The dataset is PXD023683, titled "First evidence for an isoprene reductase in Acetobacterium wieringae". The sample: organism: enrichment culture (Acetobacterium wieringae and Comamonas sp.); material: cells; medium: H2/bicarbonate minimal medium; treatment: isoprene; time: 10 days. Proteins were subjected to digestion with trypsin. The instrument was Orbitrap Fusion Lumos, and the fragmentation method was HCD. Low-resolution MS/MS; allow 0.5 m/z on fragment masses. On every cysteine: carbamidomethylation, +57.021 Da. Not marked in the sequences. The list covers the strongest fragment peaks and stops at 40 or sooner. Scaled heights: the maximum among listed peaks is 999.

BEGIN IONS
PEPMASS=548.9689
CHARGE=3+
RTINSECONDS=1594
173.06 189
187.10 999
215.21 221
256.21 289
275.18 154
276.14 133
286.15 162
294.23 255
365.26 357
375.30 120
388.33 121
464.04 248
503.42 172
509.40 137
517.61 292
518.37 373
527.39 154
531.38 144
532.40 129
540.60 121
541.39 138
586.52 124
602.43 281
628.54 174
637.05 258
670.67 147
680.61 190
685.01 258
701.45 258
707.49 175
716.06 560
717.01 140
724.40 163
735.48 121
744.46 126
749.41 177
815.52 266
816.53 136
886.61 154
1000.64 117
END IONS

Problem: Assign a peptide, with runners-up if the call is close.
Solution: TIASTGNNAAQLDIKK
Match confidence: high

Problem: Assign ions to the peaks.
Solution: 187.10 -> a2, 215.21 -> b2, 275.18 -> y2, 286.15 -> b3, 388.33 -> y3, 503.42 -> y4, 531.38 -> b6, 586.52 -> y11^2, 637.05 -> y12^2, 680.61 -> y13^2, 716.06 -> y14^2, 744.46 -> y6, 815.52 -> y7, 816.53 -> y7 13C, 886.61 -> y8, 1000.64 -> y9

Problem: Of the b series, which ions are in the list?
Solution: b2, b3 and b6.

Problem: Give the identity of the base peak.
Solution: That peak, m/z 187.10, is a2: the first 2 residues (TI), charge 1+, minus CO.